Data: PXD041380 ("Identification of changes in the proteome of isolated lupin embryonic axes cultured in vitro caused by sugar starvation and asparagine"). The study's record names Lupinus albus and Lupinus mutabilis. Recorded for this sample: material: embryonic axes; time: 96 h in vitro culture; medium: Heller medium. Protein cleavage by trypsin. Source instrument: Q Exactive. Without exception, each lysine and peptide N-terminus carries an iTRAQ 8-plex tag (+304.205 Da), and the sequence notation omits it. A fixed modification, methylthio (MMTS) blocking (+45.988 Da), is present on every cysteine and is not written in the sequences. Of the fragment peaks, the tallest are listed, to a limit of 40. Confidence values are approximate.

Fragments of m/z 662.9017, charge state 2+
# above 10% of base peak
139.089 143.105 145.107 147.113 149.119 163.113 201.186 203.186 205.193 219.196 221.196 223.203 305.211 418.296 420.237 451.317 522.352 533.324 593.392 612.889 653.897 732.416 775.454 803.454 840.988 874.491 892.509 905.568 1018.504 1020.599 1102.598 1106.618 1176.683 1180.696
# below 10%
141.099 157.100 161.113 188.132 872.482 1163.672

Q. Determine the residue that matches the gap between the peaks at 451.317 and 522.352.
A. A difference of 71.035 is observed; it matches alanine (A), residue mass 71.037.

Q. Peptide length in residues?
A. A total of 7 residues.

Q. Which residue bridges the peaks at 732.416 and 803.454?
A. The gap amounts to 71.038; the matching residue is alanine (A) at residue mass 71.037.

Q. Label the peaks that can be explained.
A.
305.211 whole tag
420.237 b1
451.317 y1
522.352 y2
533.324 b2
593.392 y3
653.897 precursor-H2O++
732.416 b4
775.454 y5-NH3
803.454 b5
874.491 b6
905.568 y6

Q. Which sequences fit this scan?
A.
1. DLQAAAK | 90%

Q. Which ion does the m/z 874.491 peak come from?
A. m/z 874.491, ion b6, the first 6 residues (DLQAAA), charge 1+.

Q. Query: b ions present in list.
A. b1, b2, b4, b5 and b6.

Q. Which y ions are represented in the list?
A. y1, y2, y3 and y6.